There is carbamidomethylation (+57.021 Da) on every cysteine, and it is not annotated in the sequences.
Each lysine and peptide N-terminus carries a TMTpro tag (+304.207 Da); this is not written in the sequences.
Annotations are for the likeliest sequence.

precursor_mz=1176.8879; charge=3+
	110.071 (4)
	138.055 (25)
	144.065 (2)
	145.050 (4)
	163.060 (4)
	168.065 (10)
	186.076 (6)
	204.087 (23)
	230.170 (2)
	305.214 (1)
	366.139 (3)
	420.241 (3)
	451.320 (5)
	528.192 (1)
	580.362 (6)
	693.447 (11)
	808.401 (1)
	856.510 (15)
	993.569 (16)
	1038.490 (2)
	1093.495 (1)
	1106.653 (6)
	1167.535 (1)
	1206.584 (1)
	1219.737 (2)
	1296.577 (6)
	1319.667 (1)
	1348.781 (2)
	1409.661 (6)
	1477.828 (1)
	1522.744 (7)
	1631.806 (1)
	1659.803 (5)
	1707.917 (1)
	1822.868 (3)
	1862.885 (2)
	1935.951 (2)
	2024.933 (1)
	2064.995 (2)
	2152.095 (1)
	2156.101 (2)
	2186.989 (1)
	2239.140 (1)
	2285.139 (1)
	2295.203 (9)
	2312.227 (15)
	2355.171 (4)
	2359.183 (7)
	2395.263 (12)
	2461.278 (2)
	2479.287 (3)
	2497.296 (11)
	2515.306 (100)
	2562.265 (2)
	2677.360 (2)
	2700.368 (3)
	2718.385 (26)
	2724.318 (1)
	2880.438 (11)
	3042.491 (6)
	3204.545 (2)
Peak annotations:
m/z 451.320: y1+ +K
m/z 580.362: y2+ +E
m/z 693.447: y3+ +L
m/z 856.510: y4+ +Y
m/z 993.569: y5+ +H
m/z 1106.653: y6+ +L
m/z 1219.737: y7+ +I
m/z 1348.781: y8+ +E
m/z 1477.828: y9+ +E
m/z 1707.917: y11+ +TE
m/z 420.241: b1+ +D
m/z 1093.495: b7+
m/z 1206.584: b8+ +I
m/z 1319.667: b9+ +L
m/z 138.055: HexNAc fragment
m/z 144.065: HexNAc fragment
m/z 168.065: HexNAc-2H2O
m/z 186.076: HexNAc-H2O
m/z 204.087: HexNAc
m/z 366.139: HexHexNAc
m/z 528.192: Hex2HexNAc
m/z 2312.227: Y0+
m/z 2515.306: Y1+
m/z 2718.385: Y2+
m/z 2880.438: Y3+
m/z 3042.491: Y4+
m/z 3204.545: Y5+
m/z 110.071: imm. H
m/z 305.214: whole tag
Best match: DN(HexNAc2Hex5)ATEEEILHYLEK (90%)
Elemental formula: C136[13C]14H240N22[15N]4O69
Explained intensity: 74%
Cleavages seen: 11 of 13
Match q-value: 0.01
Observed mass: 3527.642 Da

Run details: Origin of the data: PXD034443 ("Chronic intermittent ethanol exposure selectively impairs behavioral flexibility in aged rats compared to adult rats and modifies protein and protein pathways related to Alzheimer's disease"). Organism of origin: Rattus norvegicus. Sample conditions: material: hippocampus; time: young adult (8 weeks old at start); tmt mix: ethanol gavage and water gavage rats; fraction: 13. Cleaved with trypsin. The experiment used Q Exactive HF as its mass spectrometer.